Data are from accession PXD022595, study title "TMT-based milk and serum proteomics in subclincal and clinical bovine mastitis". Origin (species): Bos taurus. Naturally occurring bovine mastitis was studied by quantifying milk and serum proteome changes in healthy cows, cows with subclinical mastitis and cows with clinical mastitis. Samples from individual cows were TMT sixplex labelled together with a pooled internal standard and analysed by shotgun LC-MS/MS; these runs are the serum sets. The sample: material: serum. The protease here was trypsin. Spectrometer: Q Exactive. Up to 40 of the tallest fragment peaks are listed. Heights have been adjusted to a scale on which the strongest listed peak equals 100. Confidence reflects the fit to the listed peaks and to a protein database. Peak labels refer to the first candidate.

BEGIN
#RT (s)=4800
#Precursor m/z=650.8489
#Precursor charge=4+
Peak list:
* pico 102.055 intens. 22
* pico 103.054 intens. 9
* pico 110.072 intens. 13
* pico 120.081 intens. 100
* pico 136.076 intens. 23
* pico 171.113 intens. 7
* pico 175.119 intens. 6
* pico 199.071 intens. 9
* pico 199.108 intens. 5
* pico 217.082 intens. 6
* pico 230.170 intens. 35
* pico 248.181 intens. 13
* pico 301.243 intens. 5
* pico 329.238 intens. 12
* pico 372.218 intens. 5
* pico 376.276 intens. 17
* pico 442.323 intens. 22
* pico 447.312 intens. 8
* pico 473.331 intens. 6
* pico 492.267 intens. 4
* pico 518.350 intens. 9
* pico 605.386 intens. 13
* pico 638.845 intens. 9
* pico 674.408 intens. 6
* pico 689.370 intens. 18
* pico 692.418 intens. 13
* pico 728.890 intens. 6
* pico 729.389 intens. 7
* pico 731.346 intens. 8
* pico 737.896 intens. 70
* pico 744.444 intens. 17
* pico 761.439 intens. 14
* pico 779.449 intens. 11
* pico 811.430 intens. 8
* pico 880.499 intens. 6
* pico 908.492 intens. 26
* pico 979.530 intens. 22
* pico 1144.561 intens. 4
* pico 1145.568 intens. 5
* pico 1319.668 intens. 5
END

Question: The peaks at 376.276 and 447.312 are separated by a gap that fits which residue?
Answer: The peaks are 71.036 apart, matching alanine (A) with residue mass 71.037.

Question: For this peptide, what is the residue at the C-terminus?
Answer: The residue is lysine (K).

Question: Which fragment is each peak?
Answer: 376.276 is y1, 447.312 is y2, 518.350 is y3, 744.444 is y5, 638.845 is y9++, 689.370 is y10++, 737.896 is y11++, 492.267 is y11+++, 811.430 is y12++, 329.238 is b1, 442.323 is b2, 605.386 is b3, 692.418 is b4, 779.449 is b5, 908.492 is b6, 979.530 is b7, 728.890 is y11-H2O++, 729.389 is y11-NH3++, 674.408 is b4-H2O, 761.439 is b5-H2O, 301.243 is a1, 880.499 is a6, 171.113 is internal-PT-CO, 199.071 is internal-SE-H2O, 199.108 is internal-PT, 217.082 is internal-SE, 731.346 is internal-PTNFRD, 102.055 is E immonium, 120.081 is F immonium, 136.076 is Y immonium, 230.170 is intact tag

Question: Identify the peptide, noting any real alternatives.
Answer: {"(+229.16)-VLYSSEAFPTNFRDPEAAK(+229.16)": 0.99}

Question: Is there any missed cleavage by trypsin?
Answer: The chain stayed uncut after R13, which makes 1.